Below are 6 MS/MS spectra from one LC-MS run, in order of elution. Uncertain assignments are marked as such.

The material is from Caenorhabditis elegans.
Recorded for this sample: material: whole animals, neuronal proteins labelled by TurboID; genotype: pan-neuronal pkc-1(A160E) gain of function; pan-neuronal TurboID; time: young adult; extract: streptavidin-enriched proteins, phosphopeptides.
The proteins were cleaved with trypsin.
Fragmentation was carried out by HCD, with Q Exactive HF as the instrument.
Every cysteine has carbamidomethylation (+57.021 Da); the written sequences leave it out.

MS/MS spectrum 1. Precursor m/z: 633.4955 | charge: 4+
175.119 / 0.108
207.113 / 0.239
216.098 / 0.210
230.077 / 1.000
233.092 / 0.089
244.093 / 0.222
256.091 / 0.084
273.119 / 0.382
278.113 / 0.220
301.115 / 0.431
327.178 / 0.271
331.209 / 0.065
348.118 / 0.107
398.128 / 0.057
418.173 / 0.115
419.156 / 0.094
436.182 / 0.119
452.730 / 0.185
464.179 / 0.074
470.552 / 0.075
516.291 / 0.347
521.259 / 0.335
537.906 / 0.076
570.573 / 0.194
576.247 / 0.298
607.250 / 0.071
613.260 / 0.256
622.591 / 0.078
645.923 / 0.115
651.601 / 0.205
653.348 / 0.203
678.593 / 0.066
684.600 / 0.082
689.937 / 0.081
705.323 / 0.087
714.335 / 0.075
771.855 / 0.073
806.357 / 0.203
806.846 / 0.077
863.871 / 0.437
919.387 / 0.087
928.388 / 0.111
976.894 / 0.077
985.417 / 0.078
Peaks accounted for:
175.119 y1 +R
331.209 y3 +GV
516.291 y5 +GQ
653.348 y6 +H
327.178 y6^2+
452.730 y9^2+ +GGH
521.259 y10^2+ +H
714.335 y13^2+ +EEQ
689.937 y18^3+
230.077 b3 +GGD
301.115 b4 +A
464.179 b5 +Y
705.323 y13-18^2+
806.357 y15-98^2+
863.871 y16-98^2+
928.388 y17-98^2+
985.417 y18-98^2+
273.119 a4
436.182 a5
216.098 int. NE-28
244.093 int. NE
278.113 int. YN
Proposed peptides:
* GGDAYNEDS[Phospho]DEEQHGGHHGQGVR (0.99)
Chemical formula: C97H140N35O44P
Protein: DNaJ domain (Prokaryotic heat shock protein) (dnj-19, O16303)
Residues whose order the peaks leave open: G1-D3, N6-D10, E11-Q13, G15-H17, G19-Q20, G21-V22

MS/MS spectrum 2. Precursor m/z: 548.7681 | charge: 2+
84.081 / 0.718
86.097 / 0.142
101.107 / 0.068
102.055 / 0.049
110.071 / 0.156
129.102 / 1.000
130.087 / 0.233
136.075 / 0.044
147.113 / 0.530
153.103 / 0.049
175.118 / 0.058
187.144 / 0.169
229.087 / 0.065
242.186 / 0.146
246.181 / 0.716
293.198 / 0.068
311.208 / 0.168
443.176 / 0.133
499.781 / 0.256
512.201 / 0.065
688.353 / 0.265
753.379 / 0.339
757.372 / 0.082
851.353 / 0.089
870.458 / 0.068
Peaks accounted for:
147.113 y1 +K
246.181 y2 +V
688.353 y6
242.186 b2 +KL
851.353 b7
129.102 y1-18
130.087 y1-17
757.372 y7-98
870.458 y8-98
311.208 b3-98
753.379 b7-98
101.107 a1
499.781 precursor-98^2+
443.176 int. PTED
84.081 imm K-17
86.097 imm L/I
102.055 imm E
Proposed peptides:
* KLS[Phospho]PTEDVK (0.99)
Chemical formula: C44H78N11O19P
Protein: Kinesin motor domain-containing protein (klp-4, Q8MQ20)
Residues whose order the peaks leave open: K1-L2, P4-D7

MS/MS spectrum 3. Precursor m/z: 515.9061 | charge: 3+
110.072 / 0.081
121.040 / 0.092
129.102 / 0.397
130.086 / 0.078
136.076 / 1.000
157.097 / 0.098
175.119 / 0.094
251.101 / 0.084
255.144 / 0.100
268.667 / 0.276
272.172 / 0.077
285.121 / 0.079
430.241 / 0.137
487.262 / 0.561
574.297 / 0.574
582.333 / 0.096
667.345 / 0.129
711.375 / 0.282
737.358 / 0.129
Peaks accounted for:
175.119 y1 +R
272.172 y2 +P
430.241 y4 +SA
487.262 y5 +G
574.297 y6 +S
737.358 y7 +Y
255.144 y2-17
582.333 b6-98
711.375 b7-98
251.101 int. YS
136.076 imm Y
Proposed peptides:
* RLATS[Phospho]AEYSGSAPR (0.60)
* RLAT[Phospho]SAEYSGSAPR (0.40)
The fragments leave the site open.
Protein: Protein cab-1 (cab-1, Q93249)

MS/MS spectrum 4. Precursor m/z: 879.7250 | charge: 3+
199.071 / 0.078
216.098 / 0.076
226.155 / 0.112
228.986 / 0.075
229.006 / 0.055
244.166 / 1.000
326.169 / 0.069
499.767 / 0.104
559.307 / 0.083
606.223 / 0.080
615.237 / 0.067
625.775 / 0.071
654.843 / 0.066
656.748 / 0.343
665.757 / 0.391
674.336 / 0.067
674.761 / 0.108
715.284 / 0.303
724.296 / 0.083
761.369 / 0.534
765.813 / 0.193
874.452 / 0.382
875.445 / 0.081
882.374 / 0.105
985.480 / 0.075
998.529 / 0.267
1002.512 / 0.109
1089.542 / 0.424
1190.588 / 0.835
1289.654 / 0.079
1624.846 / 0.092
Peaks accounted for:
244.166 y2 +PK
559.307 y5 +ESV
674.336 y6 +D
761.369 y7 +S
874.452 y8 +I
1002.512 y9 +Q
1089.542 y10 +S
1190.588 y11 +T
1289.654 y12 +V
674.761 b11^2+
724.296 b12^2+ +V
226.155 y2-18
985.480 y9-17
615.237 b10-18^2+
625.775 b11-98^2+
665.757 b11-18^2+
715.284 b12-18^2+
765.813 b13-18^2+
216.098 int. SQ
Proposed peptides:
* KRS[Phospho]M[Oxidation]DEESSTTVTSQISDESVPK (0.25)
* KRSM[Oxidation]DEES[Phospho]STTVTSQISDESVPK (0.25)
* KRSM[Oxidation]DEESS[Phospho]TTVTSQISDESVPK (0.25)
* KRSM[Oxidation]DEESST[Phospho]TVTSQISDESVPK (0.10)
* something else (0.15)
The fragments leave the site open.
Protein: Poly(A) polymerase (pap-1, Q9U2P3)

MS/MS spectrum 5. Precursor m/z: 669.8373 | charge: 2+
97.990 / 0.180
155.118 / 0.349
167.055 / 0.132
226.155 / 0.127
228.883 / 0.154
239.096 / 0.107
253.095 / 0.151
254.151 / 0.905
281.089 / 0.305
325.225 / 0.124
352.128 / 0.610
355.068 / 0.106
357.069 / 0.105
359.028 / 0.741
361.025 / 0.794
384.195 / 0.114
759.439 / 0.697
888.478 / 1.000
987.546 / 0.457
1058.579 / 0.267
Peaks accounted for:
759.439 y7
888.478 y8 +E
987.546 y9 +V
1058.579 y10 +A
281.089 b2 +S[Phospho]I
352.128 b3 +A
254.151 b3-98
253.095 a2
Proposed peptides:
* S[Phospho]IAVEGTEIALR (0.90)
Chemical formula: C54H96N15O22P
Protein: Serine/threonine-protein kinase dkf-2 (dkf-2, O45818)
Residues whose order the peaks leave open: S1-I2, G6-R12

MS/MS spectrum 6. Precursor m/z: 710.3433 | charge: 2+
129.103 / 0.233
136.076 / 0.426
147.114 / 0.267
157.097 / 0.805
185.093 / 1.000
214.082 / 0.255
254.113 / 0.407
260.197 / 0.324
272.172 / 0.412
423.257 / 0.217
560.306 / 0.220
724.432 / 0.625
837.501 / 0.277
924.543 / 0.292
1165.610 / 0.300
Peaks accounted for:
147.114 y1 +K
260.197 y2 +L
423.257 y3 +Y
724.432 y6 +SLT
837.501 y7 +L
924.543 y8 +S
185.093 b2 +SP
129.103 y1-18
254.113 b3-98
157.097 a2
136.076 imm Y
Proposed peptides:
* SPS[Phospho]SGSLSLTYLK (0.75)
* SPSS[Phospho]GSLSLTYLK (0.15)
The fragments leave the site open.
Protein: Phosphofurin acidic cluster sorting protein 2 (pacs-1, Q95QA3)